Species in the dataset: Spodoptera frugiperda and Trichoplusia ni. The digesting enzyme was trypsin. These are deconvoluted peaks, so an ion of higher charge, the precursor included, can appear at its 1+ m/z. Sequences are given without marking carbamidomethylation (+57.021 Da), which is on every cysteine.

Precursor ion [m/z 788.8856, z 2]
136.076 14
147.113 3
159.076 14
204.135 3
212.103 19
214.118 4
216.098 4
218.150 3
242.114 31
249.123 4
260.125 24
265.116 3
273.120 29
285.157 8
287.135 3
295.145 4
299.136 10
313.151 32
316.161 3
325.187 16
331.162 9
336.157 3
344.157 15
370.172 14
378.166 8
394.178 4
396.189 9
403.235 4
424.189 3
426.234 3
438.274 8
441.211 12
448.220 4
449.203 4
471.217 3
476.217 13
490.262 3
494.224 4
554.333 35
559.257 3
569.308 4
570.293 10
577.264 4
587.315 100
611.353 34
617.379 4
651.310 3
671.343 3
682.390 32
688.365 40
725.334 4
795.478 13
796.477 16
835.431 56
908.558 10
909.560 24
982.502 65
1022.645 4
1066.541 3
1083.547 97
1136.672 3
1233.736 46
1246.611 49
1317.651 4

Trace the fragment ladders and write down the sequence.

The precursor's neutral mass is 1575.757 Da, given m/z 788.8856 and charge 2+.

Here is the y series, read from the C-terminus and starting from water plus a proton (19.018):
y1 147.113: +128.095 = K
y2 218.150: +71.037 = A
y4 403.235: +185.085 = possibly A + N, or G + Q
y5 490.262: +87.027 = S
y6 587.315: +97.053 = P
y7 688.365: +101.050 = T
y8 835.431: +147.066 = F
y9 982.502: +147.071 = F
y10 1083.547: +101.045 = T
y11 1246.611: +163.064 = Y
y12 1317.651: +71.040 = A
Delta (MH+ - last y): 259.11 = possibly C(+57.02) + V, or M + Q

b ladder as read from the N-terminus, with a proton (1.007) as the base:
b2 159.076: +158.069 = possibly A + S, or G + T
b3 260.125: +101.049 = T
b4 331.162: +71.037 = A
b5 494.224: +163.062 = Y

Sequence with mass gaps: <gap 158.069>TAYTFFTPS<gap 185.085>AK.

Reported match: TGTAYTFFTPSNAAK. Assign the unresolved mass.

Gap 158.069 -> TG (158.069)
Gap 185.085 -> NA (185.080)
Its calculated mass is 1575.757 Da, and the precursor gives 1575.757.

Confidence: confident, 99%
Fragment annotation: 136.08 is immonium Y, 147.11 is y1, 159.08 is b2, 218.15 is y2, 242.11 is b3-H2O, 249.12 is int TF, 260.13 is b3, 265.12 is int YT, 273.12 is int SNA, 295.15 is int FF, 299.14 is int PSN, 313.15 is b4-H2O, 331.16 is b4, 336.16 is int TAY, 344.16 is int SNAA, 370.17 is int PSNA, 396.19 is int TFF, 403.24 is y4, 441.21 is int PSNAA, 476.22 is b5-H2O, 490.26 is y5, 494.22 is b5, 559.26 is int YTFF, 569.31 is y6-H2O, 570.29 is y6-NH3, 577.26 is b6-H2O, 587.32 is y6, 671.34 is y7-NH3, 688.37 is y7, 835.43 is y8, 982.50 is y9, 1083.55 is y10, 1246.61 is y11, 1317.65 is y12